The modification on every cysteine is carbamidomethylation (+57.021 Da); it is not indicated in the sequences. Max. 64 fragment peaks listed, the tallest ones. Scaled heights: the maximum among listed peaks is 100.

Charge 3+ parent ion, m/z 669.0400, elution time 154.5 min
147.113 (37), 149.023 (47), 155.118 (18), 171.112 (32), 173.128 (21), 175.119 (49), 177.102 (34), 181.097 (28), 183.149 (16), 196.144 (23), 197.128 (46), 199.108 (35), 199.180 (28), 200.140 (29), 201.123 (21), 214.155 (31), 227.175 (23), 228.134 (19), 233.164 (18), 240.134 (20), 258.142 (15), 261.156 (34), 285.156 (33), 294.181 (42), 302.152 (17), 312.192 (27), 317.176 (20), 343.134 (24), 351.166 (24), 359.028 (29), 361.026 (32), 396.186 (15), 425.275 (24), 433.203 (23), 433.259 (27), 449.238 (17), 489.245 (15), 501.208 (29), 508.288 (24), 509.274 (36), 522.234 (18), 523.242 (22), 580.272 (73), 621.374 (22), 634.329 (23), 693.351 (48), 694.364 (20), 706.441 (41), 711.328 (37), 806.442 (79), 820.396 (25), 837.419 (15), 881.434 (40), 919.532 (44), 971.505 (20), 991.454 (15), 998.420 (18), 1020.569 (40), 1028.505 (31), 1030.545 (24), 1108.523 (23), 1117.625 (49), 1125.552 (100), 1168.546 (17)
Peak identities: y1 +K at 147.11, y2 +F at 294.18, y6 at 711.33, y8 +GL at 881.43, y9 +F at 1028.51, y10 +P at 1125.55, y10-NH3 at 1108.52, b4-NH3 at 396.19, b5-H2O at 508.29, b5-NH3 at 509.27, b6-H2O at 621.37, a2 at 214.16, int. GLS-H2O at 240.13, int. GLS at 258.14, int. LGN at 285.16, int. PFG at 302.15
Best hit: QLGNLILKPFGLSTDNFK
Certainty: very likely, 90%
Next best: none found
PTMs: none
Molecular formula: C93H149N23O26
Intensity explained: 27%
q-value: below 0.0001
Organism: Schistosoma mansoni
Stretches of unproven order: Q1-K8, G11-L12, S13-N16

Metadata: Sample organism: Schistosoma mansoni. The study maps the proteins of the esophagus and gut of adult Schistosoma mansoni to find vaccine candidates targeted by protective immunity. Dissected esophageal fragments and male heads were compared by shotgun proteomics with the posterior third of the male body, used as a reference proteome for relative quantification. Conditions of this sample: material: male head; time: adult, 45 days after mouse infection; sex: male. The digestion used trypsin.